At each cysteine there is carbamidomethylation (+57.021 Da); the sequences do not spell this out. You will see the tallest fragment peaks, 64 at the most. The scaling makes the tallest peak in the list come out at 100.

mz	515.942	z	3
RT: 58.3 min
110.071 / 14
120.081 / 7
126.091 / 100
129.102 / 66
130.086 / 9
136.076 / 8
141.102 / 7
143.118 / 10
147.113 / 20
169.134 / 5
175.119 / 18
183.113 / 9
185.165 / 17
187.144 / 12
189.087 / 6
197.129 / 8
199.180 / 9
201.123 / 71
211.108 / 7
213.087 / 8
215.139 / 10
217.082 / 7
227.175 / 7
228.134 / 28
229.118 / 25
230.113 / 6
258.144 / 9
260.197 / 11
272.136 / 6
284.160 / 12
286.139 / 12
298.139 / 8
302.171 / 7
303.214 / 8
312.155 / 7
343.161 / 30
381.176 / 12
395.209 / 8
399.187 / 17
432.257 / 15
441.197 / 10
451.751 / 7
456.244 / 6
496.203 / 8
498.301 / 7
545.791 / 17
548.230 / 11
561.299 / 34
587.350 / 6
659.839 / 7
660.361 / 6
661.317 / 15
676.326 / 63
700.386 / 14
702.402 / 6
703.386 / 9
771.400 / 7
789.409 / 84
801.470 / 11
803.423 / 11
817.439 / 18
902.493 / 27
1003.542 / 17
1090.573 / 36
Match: (ac)-GKDISTILDEERK - 98%
Molecular formula: C65H112N18O25
Calculated mass: 1544.8046 Da
Matched intensity: 47%
Bond coverage: 11 of 12
Protein match: Remodeling and spacing factor 1 (RSF1, Q96T23)
Location: 1060-1072
Protein's organism: Homo sapiens
Observed mass: 1544.804 Da
Order taken from the database: G1-K2
Peak labels: 129.102: y1-H2O; 130.086: y1-NH3; 147.113: y1; 211.108: b2-NH3; 228.134: b2; 284.160: internal-IST-H2O; 302.171: internal-IST; 303.214: y2; 343.161: b3; 395.209: y6++; 432.257: y3; 451.751: y7++; 456.244: b4; 545.791: y9++; 561.299: y4; 659.839: y11++; 676.326: y5; 771.400: y6-H2O; 789.409: y6; 902.493: y7; 1003.542: y8; 1090.573: y9

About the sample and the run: Taxon: Homo sapiens. Conditions of this sample: clinical group: histologically normal; time: adult; material: natural killer cells; extract: SDS-PAGE gel protein fractionation; method: gel fractionation, LTQ Orbitrap Elite; fraction: 04. The protease here was trypsin. Dissociation method: HCD.